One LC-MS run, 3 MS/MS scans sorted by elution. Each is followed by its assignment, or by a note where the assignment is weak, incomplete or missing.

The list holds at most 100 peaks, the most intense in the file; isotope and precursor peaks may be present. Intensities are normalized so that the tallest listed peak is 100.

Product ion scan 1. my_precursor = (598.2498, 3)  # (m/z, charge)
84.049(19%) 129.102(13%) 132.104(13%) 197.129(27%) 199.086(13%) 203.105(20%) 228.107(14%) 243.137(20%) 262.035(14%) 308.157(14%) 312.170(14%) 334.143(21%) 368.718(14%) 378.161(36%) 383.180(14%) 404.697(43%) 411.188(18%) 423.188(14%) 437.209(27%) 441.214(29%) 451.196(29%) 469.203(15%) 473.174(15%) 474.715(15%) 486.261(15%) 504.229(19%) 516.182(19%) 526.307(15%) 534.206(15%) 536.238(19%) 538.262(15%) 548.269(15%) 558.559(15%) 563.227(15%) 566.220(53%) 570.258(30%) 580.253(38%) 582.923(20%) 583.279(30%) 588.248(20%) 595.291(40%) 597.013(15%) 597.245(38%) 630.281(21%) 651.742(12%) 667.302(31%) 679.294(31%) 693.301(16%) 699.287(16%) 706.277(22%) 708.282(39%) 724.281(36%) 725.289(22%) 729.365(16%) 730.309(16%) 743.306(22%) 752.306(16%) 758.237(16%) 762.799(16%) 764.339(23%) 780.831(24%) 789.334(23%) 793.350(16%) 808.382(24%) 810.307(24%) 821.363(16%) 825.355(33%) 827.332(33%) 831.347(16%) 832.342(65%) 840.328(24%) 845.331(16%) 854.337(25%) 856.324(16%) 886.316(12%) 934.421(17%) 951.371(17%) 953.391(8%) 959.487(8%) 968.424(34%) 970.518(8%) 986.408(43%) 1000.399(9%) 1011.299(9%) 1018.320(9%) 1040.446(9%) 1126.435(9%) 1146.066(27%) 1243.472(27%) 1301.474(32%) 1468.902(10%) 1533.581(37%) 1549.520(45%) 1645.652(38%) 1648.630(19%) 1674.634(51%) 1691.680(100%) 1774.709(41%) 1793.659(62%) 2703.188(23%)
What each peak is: none made
First choice: no peptide assigned
Observed mass: 1791.728 Da

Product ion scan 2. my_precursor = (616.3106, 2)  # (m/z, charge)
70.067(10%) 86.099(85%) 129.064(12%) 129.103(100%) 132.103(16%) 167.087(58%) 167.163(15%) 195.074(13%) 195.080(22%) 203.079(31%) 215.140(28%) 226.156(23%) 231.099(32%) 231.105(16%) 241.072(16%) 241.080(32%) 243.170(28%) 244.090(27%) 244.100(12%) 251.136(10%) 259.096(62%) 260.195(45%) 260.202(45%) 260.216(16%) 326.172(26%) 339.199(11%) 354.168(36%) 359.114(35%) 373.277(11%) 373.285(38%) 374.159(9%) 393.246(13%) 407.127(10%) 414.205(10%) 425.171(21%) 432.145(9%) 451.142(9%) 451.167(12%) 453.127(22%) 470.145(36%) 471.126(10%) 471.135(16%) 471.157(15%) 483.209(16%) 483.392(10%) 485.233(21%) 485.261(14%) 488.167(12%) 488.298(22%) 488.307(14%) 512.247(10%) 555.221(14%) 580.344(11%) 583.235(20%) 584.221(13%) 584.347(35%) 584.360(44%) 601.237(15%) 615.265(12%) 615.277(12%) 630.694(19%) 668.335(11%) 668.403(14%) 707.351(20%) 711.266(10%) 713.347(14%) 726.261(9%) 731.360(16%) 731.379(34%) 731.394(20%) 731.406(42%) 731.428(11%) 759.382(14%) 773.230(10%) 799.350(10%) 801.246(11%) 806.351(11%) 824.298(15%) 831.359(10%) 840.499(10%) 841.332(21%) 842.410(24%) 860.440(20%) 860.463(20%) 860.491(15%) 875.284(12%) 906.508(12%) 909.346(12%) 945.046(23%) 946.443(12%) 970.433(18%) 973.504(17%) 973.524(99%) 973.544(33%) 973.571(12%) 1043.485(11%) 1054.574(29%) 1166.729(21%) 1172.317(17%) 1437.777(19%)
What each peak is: 132.103 is y1, 260.195 is y2, 373.277 is y3, 488.307 is y4, 731.394 is y6, 860.440 is y7, 973.524 is y8, 259.096 is b2, 243.170 is y2-NH3, 842.410 is y7-H2O, 241.080 is b2-H2O, 354.168 is b3-H2O, 483.209 is b4-H2O, 841.332 is b7-H2O, 231.099 is a2, 488.167 is int. ENED, 86.099 is imm. L/I
First choice: EELENEDLKL
ID confidence: 99%
Next best: nothing close
Modified residues: none
Backbone bonds with an ion: 7 of 9
Observed mass: 1230.607 Da

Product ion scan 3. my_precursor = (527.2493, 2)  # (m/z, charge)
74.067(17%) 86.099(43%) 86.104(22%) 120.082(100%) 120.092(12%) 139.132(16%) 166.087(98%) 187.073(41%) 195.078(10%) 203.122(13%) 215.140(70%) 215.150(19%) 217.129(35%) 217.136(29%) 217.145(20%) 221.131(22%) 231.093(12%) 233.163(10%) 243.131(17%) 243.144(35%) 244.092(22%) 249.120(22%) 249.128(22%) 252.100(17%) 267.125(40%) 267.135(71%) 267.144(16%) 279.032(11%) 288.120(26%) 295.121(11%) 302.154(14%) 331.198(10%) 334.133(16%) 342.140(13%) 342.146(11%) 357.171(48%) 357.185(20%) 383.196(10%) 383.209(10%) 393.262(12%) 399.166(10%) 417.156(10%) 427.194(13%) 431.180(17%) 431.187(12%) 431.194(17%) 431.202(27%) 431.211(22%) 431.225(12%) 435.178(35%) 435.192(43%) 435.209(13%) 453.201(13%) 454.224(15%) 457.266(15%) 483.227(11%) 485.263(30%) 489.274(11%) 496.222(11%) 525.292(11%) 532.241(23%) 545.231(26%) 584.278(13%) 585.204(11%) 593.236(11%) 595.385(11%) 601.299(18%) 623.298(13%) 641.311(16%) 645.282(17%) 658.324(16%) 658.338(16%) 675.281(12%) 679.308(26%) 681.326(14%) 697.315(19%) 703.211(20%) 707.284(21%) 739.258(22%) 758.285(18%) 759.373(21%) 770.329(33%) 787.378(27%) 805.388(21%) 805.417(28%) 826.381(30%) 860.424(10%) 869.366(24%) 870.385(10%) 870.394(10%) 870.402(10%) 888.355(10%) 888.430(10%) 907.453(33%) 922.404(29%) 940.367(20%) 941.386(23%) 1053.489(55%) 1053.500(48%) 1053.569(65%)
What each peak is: 166.087 is y1, 267.135 is y2, 453.201 is y4, 697.315 is y6, 243.131 is b2, 357.171 is b3, 454.224 is b4, 601.299 is b5, 658.324 is b6, 787.378 is b7, 249.120 is y2-H2O, 435.192 is y4-H2O, 679.308 is y6-H2O, 922.404 is y8-H2O, 584.278 is b5-NH3, 770.329 is b7-NH3, 870.402 is b8-H2O, 215.140 is a2, 759.373 is a7, 1053.489 is p, 288.120 is int. GET, 431.194 is int. PFGE, 532.241 is int. PFGET, 86.099 is imm. L/I, 120.082 is imm. F
First choice: IENPFGETF
ID confidence: 95%
Next best: nothing close
Modified residues: none
Backbone bonds with an ion: 7 of 8
Observed mass: 1052.484 Da

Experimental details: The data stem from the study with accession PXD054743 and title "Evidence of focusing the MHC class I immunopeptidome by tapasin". The analysed material came from Homo sapiens. The study asks whether the peptide-editing chaperone tapasin focuses the MHC class I peptide repertoire toward high-affinity ligands. MHC class I peptides were eluted from 721.220 cells engineered to express tapasin and one of three closely related allomorphs: HLA-B*44:02 (tapasin dependent), HLA-B*44:05 (tapasin independent) or HLA-B*44:05 W147A (tapasin dependent). The peptides of each line were fractionated into pools and analysed by mass spectrometry. Experimental condition: strain: LCL 721.220; material: B-lymphoblast cell line; genotype: HLA-B*44:05 with tapasin; extract: MHC class I immunoaffinity purified peptides, acid eluted; fraction: 6. The peptides went into the measurement without being digested by a protease. MS/MS acquired on TripleTOF 5600.